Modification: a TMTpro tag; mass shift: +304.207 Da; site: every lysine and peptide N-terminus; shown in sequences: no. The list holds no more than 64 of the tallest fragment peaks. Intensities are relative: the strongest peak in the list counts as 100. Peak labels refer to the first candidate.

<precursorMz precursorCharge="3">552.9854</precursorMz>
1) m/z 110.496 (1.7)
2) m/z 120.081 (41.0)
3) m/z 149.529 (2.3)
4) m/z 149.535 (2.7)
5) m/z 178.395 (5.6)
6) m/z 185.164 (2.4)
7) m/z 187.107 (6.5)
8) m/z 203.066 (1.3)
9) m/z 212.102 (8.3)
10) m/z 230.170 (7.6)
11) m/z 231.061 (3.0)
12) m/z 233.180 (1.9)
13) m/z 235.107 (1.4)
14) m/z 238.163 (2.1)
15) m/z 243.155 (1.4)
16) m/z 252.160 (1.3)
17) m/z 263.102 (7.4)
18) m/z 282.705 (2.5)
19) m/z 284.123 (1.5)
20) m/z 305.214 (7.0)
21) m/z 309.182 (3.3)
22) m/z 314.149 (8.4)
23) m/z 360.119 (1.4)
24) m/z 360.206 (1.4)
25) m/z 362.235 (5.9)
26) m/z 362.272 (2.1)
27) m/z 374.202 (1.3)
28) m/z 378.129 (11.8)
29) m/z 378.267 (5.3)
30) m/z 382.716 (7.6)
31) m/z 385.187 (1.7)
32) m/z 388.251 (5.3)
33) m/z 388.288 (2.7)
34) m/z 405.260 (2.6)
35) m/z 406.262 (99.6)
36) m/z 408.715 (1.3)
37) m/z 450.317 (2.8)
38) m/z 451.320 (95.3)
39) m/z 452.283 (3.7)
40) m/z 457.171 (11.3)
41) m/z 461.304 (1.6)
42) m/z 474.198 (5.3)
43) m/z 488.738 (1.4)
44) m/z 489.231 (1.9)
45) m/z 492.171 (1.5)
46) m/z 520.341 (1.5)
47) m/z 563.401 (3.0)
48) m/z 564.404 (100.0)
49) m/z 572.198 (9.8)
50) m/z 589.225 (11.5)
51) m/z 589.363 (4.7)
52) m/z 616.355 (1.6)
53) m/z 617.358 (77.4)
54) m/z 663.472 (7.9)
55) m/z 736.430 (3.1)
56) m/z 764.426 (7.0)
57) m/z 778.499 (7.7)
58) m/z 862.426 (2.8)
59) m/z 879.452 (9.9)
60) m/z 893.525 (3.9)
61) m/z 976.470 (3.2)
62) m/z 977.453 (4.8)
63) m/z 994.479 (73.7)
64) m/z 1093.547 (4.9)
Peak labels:
ion	m/z
y1 +K	451.320
y2 +L	564.404
y2(2+)	282.705
y3 +V	663.472
y4 +D	778.499
y5 +D	893.525
b1 +T	406.262
b3 +PN	617.358
b4 +F	764.426
b5 +D	879.452
b6 +D	994.479
b7 +V	1093.547
b5-NH3	862.426
b6-H2O	976.470
b6-NH3	977.453
a1	378.267
a3	589.363
a4	736.430
int. DD-CO	203.066
int. PN	212.102
int. DD	231.061
int. FD-CO	235.107
int. FD	263.102
int. FDD	378.129
int. PNFD	474.198
int. NFDD	492.171
int. PNFDD	589.225
imm. F	120.081
cleaved tag	305.214
Top candidate: TPNFDDVLK
How sure: firm, 99%
Modifications: only the fixed ones | Formula: C63[13C]14H123N13[15N]4O22 | Intensity explained: 84% | Backbone bonds with an ion: 7 of 8 | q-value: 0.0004 | Source protein: Cytochrome b-c1 complex subunit Rieske, mitochondrial (RIP1, P08067) | Residues: 36-44 | Protein's organism: Saccharomyces cerevisiae

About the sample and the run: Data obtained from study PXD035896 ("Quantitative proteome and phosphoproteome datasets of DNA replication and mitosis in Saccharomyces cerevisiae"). The sample analysed here came from Saccharomyces cerevisiae. Sample details: strain: W303; material: cells; genotype: wild type; medium: YEPD (yeast extract, peptone, glucose); method: TMT isobaric labelling. Protease: trypsin. Fragmentation technique: HCD.